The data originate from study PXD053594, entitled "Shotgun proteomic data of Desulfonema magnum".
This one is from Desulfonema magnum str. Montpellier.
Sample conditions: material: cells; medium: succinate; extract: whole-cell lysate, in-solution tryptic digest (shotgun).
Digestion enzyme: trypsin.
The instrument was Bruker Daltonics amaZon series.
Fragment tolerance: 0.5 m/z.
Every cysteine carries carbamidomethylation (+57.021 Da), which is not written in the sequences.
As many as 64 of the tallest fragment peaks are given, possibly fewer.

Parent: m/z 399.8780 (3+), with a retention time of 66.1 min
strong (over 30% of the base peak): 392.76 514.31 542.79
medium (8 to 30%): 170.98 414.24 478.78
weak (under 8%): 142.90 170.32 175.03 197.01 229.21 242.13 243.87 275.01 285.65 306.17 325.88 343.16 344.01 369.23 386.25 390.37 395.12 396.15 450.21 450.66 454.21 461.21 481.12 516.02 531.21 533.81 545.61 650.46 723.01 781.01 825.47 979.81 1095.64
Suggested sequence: LGAGDVHELMR
Reliability: confident, 99%
Monoisotopic mass: 1196.5972 Da
Explained intensity: 87%
Bonds covered: 7 of 10
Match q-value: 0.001
Protein match: AprA (aprA, A6YCU3)
Location: 578-588
Species: Desulfonema magnum
Precursor neutral mass: 1196.612 Da
Peak assignments:
170.98 → b2
242.13 → b3
325.88 → b7²⁺
390.37 → b8²⁺
392.76 → y6²⁺
396.15 → b5-H2O
414.24 → b5
450.21 → y7²⁺
478.78 → y8²⁺
514.31 → y9²⁺
533.81 → y10-H2O²⁺
542.79 → y10²⁺